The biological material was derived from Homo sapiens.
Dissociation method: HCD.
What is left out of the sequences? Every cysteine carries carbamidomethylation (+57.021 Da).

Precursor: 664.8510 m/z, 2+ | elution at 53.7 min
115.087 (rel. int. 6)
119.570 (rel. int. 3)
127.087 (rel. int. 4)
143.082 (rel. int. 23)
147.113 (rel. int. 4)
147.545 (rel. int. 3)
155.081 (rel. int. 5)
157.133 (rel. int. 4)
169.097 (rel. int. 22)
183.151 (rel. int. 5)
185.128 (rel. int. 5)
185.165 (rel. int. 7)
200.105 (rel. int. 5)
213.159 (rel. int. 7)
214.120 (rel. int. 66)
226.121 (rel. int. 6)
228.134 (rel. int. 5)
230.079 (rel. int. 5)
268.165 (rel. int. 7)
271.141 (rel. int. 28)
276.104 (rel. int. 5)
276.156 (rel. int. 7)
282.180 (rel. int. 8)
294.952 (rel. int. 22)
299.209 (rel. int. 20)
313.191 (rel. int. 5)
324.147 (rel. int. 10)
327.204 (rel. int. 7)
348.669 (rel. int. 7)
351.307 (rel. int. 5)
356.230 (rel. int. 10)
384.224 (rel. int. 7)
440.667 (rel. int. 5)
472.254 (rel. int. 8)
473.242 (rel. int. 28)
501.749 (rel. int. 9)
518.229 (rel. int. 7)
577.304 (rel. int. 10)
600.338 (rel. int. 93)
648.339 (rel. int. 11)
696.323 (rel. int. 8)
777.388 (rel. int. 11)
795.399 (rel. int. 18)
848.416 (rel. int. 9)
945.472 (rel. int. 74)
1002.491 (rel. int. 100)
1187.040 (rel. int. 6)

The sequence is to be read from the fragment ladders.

For precursor m/z 664.8510 and charge 2+: neutral mass 1327.687 Da.

In the y series, reading runs from the C-terminus and begins at water plus a proton (19.018):
y1 147.113: +128.095 = K
y2 276.156: +129.043 = E
y ion 577.304: +301.148 = residues left unassigned
y ion 648.339: +71.035 = A
y ion 777.388: +129.049 = E
y ion 848.416: +71.028 = A
y ion 945.472: +97.056 = P
y ion 1002.491: +57.019 = G
From the last y ion to the intact peptide (MH+): 326.20 = residues left unassigned

b series, N-terminal end first, starting from the mass of a proton (1.007):
b2 143.082: +142.075 = possibly A + A
b3 214.120: +71.038 = A
b4 327.204: +113.084 = L/I
b5 384.224: +57.020 = G

So far the sequence reads <142.075>ALGPAEA<301.148>EK, with masses in place of the unread parts. Read L as L or I.

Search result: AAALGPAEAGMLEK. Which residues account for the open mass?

142.075 = AA (calculated 142.074)
301.148 = GML (calculated 301.146)
The whole peptide comes to 1327.681 Da, against 1327.687 measured.

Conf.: 99%
Marked peaks:
1002.491,y10
945.472,y9
214.120,b3
473.242,y9^2
143.082,b2
169.097,internal PA
299.209,a4
648.339,y6
777.388,y7
577.304,y5
356.230,a5
848.416,y8
501.749,y10^2
384.224,b5
327.204,b4
276.156,y2
268.165,internal LGP
226.121,internal GPA
115.087,a2
185.128,internal AL
155.081,internal GP
147.113,y1
127.087,internal GP-CO
157.133,internal AL-CO